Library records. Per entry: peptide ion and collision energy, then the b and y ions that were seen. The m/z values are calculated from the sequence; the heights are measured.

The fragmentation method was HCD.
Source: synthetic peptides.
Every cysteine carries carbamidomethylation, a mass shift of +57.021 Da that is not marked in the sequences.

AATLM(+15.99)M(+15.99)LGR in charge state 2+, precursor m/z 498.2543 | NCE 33
143.0815 ... 36 b2
175.1190 ... 25 y1
232.1404 ... 34 y2
244.1292 ... 36 b3
246.6336 ... 2 y4 2+
320.1513 ... 26 y5 2+
345.2245 ... 22 y3
357.2133 ... 3 b4
376.6933 ... 31 y6 2+
427.2172 ... 13 y7 2+
462.7357 ... 2 y8 2+
492.2599 ... 47 y4
639.2953 ... 100 y5
752.3793 ... 35 y6
853.4270 ... 25 y7
924.4641 ... 3 y8

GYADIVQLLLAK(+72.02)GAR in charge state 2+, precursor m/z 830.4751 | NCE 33
175.1190 ... 12 y1
221.0921 ... 39 b2
246.1561 ... 3 y2
292.1292 ... 17 b3
303.1775 ... 23 y3
407.1561 ... 37 b4
503.2936 ... 25 y4
520.2402 ... 19 b5
574.3307 ... 44 y5
619.3086 ... 6 b6
687.4148 ... 48 y6
747.3672 ... 3 b7
800.4988 ... 69 y7
860.4512 ... 5 b8
913.5829 ... 55 y8
973.5353 ... 2 b9
1041.6415 ... 100 y9
1086.6194 ... 1 b10
1140.7100 ... 95 y10
1253.7939 ... 14 y11
1368.8209 ... 14 y12
1439.8580 ... 5 y13

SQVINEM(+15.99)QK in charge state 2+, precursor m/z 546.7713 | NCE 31
147.1128 ... 10 y1
216.0979 ... 100 b2
275.1714 ... 4 y2
276.1283 ... 1 y4 2+
315.1663 ... 27 b3
333.1498 ... 1 y5 2+
389.6918 ... 1 y6 2+
422.2068 ... 8 y3
428.2504 ... 2 b4
551.2494 ... 7 y4
665.2923 ... 30 y5
778.3763 ... 36 y6
877.4448 ... 33 y7

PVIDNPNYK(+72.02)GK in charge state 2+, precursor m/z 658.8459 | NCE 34
147.1128 ... 7 y1
197.1284 ... 100 b2
204.1343 ... 19 y2
310.2125 ... 10 b3
389.7083 ... 3 y6 2+
404.2504 ... 35 y3
425.2395 ... 28 b4
446.7298 ... 1 y7 2+
504.2433 ... 2 y8 2+
539.2824 ... 8 b5
567.3137 ... 17 y4
681.3566 ... 12 y5
750.3781 ... 3 b7
778.4094 ... 92 y6
892.4523 ... 37 y7
913.4414 ... 3 b8
1007.4792 ... 50 y8
1120.5634 ... 70 y9
1219.6317 ... 16 y10

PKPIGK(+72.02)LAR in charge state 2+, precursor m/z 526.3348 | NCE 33
175.1190 ... 8 y1
226.1550 ... 18 b2
413.7609 ... 25 y7 2+
477.8084 ... 6 y8 2+
559.3562 ... 1 y4
616.3777 ... 15 y5
729.4617 ... 7 y6
826.5145 ... 100 y7
954.6095 ... 1 y8

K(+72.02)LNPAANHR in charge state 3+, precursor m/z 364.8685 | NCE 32
156.5926 ... 10 y2 2+
175.1190 ... 37 y1
213.6140 ... 5 y3 2+
249.1326 ... 4 y4 2+
284.6512 ... 7 y5 2+
298.6738 ... 1 b5 2+
312.1779 ... 12 y2
314.2074 ... 27 b2
333.1775 ... 62 y6 2+
390.1990 ... 16 y7 2+
426.2208 ... 33 y3
428.2504 ... 79 b3
446.7410 ... 3 y8 2+
497.2579 ... 100 y4
525.3031 ... 19 b4
568.2950 ... 15 y5
596.3402 ... 8 b5
665.3478 ... 23 y6
667.3774 ... 2 b6